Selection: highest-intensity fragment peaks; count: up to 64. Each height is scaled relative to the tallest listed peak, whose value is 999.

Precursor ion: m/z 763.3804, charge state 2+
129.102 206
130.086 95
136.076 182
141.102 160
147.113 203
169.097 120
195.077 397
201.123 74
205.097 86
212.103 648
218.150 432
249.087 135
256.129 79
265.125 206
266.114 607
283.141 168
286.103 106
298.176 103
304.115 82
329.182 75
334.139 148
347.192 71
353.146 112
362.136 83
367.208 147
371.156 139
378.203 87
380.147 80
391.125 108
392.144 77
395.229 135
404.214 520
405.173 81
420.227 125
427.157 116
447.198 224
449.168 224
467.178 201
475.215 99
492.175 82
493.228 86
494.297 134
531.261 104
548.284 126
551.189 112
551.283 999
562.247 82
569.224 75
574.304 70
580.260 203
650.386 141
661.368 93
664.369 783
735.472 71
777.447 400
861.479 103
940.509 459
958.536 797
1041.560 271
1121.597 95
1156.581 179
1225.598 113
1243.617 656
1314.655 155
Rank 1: unknown
Neutral mass: 1524.746 Da

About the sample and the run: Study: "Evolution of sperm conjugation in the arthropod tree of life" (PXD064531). Recorded for this sample: organism: Lepyronia quadrangularis; material: spermatostyles (pooled from several males); extract: SDS-PAGE gel slice, in-gel tryptic digest; fraction: gel slice 3. For digestion, trypsin was used. Mass spectrometer: Orbitrap Fusion Lumos.